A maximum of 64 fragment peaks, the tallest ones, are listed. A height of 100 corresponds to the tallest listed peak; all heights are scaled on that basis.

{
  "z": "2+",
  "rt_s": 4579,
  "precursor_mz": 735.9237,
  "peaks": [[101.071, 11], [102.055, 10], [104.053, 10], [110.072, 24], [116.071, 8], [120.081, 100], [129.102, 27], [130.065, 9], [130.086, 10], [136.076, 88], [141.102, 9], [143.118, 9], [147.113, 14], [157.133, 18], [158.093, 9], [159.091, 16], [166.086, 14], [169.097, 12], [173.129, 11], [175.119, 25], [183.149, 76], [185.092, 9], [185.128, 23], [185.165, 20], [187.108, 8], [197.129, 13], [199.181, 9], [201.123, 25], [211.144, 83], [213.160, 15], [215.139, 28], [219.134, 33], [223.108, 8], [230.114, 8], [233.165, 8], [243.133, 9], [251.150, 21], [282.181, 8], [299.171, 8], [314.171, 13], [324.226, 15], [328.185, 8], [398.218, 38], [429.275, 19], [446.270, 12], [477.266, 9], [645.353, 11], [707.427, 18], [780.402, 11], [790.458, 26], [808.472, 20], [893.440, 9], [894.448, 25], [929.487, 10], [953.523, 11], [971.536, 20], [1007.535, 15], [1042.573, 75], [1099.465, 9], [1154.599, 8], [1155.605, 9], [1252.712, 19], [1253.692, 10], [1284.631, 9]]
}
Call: IHFPLVTYAPIIS
How sure: 99%
PTMs: none
Formula: C73H111N15O17
Precursor error: +3.1 ppm
Order taken from the database: I1-H2, P4-V6, P10-I11, I12-S13
Annotation: 219.134 -> y_2, 429.275 -> y_4, 251.150 -> b_2, 398.218 -> b_3, 707.427 -> b_6, 808.472 -> b_7, 971.536 -> b_8, 1042.573 -> b_9, 1252.712 -> b_11, 201.123 -> y_2-H2O, 477.266 -> b_4-H2O, 790.458 -> b_7-H2O, 953.523 -> b_8-H2O, 141.102 -> int. AP-CO, 169.097 -> int. AP, 183.149 -> int. PL-CO, 185.165 -> int. LV-CO, 211.144 -> int. PL, 213.160 -> int. LV, 282.181 -> int. API, 324.226 -> int. PII, 110.072 -> imm(H), 120.081 -> imm(F), 136.076 -> imm(Y)

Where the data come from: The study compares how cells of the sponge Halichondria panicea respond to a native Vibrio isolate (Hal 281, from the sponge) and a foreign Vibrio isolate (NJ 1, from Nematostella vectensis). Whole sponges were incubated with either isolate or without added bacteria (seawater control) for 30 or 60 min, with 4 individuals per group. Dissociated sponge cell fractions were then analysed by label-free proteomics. Experimental condition: organism: Halichondria panicea; material: dissociated sponge cells. Digestion of the proteins employed trypsin. Instrument = Q Exactive Plus; fragmentation = HCD.